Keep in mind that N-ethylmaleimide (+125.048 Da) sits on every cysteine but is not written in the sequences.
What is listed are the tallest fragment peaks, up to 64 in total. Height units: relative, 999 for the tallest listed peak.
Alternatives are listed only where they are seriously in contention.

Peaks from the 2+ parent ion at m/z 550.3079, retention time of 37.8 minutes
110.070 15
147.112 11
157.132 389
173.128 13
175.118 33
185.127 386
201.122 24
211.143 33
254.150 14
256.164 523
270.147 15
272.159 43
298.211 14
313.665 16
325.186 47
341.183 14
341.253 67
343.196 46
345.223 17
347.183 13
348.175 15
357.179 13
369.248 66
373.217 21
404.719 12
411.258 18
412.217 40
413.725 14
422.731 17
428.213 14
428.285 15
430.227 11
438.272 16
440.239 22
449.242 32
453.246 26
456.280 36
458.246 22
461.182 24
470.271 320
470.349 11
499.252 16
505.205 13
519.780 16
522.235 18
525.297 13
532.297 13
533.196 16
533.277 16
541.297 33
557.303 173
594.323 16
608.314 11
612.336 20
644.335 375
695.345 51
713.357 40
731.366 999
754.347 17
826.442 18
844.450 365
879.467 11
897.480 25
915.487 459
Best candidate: ALALSSSPPTR - confident, 99%
Mods: none
Monoisotopic mass: 1098.6033 Da
Error: -1.9 ppm
Observed mass: 1098.601 Da
Annotation:
a2 157.132
internal LS-CO 173.128
y1 175.118
b2 185.127
internal LS 201.122
internal ALS-H2O 254.150
b3 256.164
y5-H2O^2 270.147
internal ALS 272.159
internal LAL 298.211
y6-H2O^2 313.665
a4 341.253
y7-H2O^2 357.179
b4 369.248
y3 373.217
y8-H2O^2 413.725
y8^2 422.731
a5 428.285
b5-H2O 438.272
y9-H2O^2 449.242
y4-NH3 453.246
b5 456.280
y9^2 458.246
y4 470.271
b6-H2O 525.297
precursor-H2O^2 541.297
y5 557.303
b7-H2O 612.336
y6 644.335
y7-H2O 713.357
y7 731.366
y8-H2O 826.442
y8 844.450
y9-H2O 897.480
y9 915.487

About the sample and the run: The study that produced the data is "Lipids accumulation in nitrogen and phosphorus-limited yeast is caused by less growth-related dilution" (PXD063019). Organisms in this study: Yarrowia lipolytica and Rhodotorula toruloides. Digestion enzyme: trypsin. Frag. method: HCD.